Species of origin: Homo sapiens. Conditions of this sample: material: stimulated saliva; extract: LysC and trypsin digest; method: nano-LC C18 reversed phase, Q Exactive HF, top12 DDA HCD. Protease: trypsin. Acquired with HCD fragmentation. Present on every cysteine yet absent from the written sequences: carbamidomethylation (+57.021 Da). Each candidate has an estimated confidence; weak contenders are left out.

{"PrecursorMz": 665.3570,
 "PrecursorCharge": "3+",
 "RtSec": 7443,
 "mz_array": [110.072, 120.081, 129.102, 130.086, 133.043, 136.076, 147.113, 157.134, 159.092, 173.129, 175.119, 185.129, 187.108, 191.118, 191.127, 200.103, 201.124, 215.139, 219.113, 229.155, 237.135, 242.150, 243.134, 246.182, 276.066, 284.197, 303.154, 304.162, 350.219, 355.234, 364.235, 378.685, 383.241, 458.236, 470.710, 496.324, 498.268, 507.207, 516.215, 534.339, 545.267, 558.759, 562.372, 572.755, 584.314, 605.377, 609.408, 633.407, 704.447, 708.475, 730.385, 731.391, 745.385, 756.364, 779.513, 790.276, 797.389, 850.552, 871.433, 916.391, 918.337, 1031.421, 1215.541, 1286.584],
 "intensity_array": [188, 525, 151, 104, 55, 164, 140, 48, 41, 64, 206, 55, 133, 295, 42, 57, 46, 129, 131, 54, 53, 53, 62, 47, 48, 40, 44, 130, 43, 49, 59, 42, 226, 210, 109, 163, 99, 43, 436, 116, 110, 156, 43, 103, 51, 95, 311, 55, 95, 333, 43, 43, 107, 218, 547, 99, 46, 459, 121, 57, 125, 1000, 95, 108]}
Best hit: IQRADGDCDLAAVILHVK (prob. 99%)
Chemical formula: C85H144N26O27S | Theoretical neutral mass: 1993.0415 Da | Precursor mass error: +3.8 ppm | Intensity explained: 62% | Protein match: C-C motif chemokine 28 (CCL28, Q9NRJ3) | Location: 51-68 | Species: Homo sapiens | Precursor neutral mass: 1993.049 Da | Order not shown by the fragments: I1-Q2, R3-D5, G6-D7
Labelled peaks:
b9	1031.421
y7	779.513
y8	850.552
b9(2+)	516.215
y6	708.475
y5	609.408
b3-NH3(2+)	191.118
y3	383.241
b7	756.364
imm H	110.072
y4	496.324
y1-H2O	129.102
y1	147.113
b12	1286.584
y1-NH3	130.086
b10(2+)	572.755
b11	1215.541
int. ILH	364.235
b8	916.391
imm C(cam)	133.043
int. LA	185.129
y2-NH3	229.155
b2	242.150
int. HV	237.135
b5	584.314
int. LAAV	355.234
int. DC	276.066
int. LA-CO	157.134
y2	246.182
b9-H2O(2+)	507.207
int. LHV	350.219
b7(2+)	378.685
int. AVI	284.197